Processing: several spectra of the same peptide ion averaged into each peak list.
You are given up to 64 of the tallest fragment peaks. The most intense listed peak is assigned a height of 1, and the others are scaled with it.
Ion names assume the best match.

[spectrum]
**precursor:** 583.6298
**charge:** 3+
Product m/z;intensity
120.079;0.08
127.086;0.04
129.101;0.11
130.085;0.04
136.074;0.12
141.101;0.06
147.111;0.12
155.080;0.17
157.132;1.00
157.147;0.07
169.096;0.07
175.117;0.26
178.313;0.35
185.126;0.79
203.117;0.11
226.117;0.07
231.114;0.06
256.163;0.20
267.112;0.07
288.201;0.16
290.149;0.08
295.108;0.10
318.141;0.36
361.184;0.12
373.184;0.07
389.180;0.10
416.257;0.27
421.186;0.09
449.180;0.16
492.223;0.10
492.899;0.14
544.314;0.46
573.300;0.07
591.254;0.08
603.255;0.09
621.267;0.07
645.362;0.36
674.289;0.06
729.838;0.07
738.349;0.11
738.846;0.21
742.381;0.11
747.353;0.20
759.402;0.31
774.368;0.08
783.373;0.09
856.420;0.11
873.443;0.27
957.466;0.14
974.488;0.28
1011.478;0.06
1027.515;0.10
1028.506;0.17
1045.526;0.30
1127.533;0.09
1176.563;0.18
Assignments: y1 +R 175.117, y2 +L 288.201, y3 +Q 416.257, y4 +Q 544.314, y5 +T 645.362, y6 +N 759.402, y7 +N 873.443, y8 +T 974.488, y9 +A 1045.526, y10 +M 1176.563, y13^2+ +PGY 747.353, b2 +AI 185.126, b3 +A 256.163, b6 +PGY 573.300, y6-NH3 742.381, y7-NH3 856.420, y8-NH3 957.466, y9-H2O 1027.515, y9-NH3 1028.506, y13-H2O^2+ 738.349, y13-NH3^2+ 738.846, a2 157.132, PG-CO internal 127.086, AP-CO internal 141.101, PG internal 155.080, AP internal 169.096, APG internal 226.117, YM-CO internal 267.112, YM internal 295.108, PGY internal 318.141, APGY internal 389.180, PGYM internal 449.180, PGYMAT internal 621.267, immonium Y 136.074
Possible identities:
- AIAPGYMATNNTQQLR (prob. 99%)
Modifications: none
Theoretical neutral mass: 1747.8676 Da
Share of listed intensity explained: 77%
Cleavages seen: 12 of 15
Source protein: 2-dehydro-3-deoxy-D-gluconate 5-dehydrogenase (kduD, P37769)
Residues: 185-200
Order taken from the database: A1-I2, P4-Y6

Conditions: The sample derives from Escherichia coli. Note that fragmentation was by HCD.